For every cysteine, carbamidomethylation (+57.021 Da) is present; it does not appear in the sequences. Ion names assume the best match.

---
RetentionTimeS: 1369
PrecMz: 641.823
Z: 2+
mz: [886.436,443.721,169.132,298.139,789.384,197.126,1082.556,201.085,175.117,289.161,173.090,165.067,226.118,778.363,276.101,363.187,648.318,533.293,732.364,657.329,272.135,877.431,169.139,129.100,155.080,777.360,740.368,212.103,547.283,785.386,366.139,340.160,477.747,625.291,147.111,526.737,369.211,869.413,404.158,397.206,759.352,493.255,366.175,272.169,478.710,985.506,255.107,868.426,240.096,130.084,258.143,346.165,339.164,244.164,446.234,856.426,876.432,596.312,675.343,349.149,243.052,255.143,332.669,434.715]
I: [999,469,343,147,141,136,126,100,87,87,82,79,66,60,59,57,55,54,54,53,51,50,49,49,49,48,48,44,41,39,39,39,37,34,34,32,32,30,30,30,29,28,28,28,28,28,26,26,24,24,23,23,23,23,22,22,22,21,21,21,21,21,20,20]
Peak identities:
y1 +R 175.117
y2 +P 272.169
y4 +SS 446.234
y5 +T 547.283
y6 +Q 675.343
y7 +G 732.364
y8 +G 789.384
y9 +P 886.436
y9 2+ 443.721
y10 +V 985.506
y10 2+ 493.255
y11 +P 1082.556
b2 +AE 201.085
b3 +P 298.139
b4 +V 397.206
y2-NH3 255.143
y6-H2O 657.329
y9-H2O 868.426
y9-NH3 869.413
y9-H2O 2+ 434.715
a2 173.090
a4 369.211
internal PG 155.080
internal PV-CO 169.132
internal PV 197.126
internal PGG 212.103
internal PGGQ 340.160
Putative peptide: AEPVPGGQTSSPR [0.99]
Mods: none
Chemical formula: C53H87N17O20
Monoisotopic mass: 1281.6313 Da
Matched intensity: 69%

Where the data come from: Source organism: Homo sapiens. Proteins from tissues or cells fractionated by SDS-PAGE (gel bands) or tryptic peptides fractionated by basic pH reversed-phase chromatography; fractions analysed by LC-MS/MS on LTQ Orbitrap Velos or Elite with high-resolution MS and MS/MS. Conditions of this sample: clinical group: histologically normal; time: adult; material: testis; extract: basic reversed-phase peptide fractionation; method: basic reversed-phase fractionation, LTQ Orbitrap Elite; fraction: 12. Proteolysis: trypsin. Precursors were fragmented using HCD.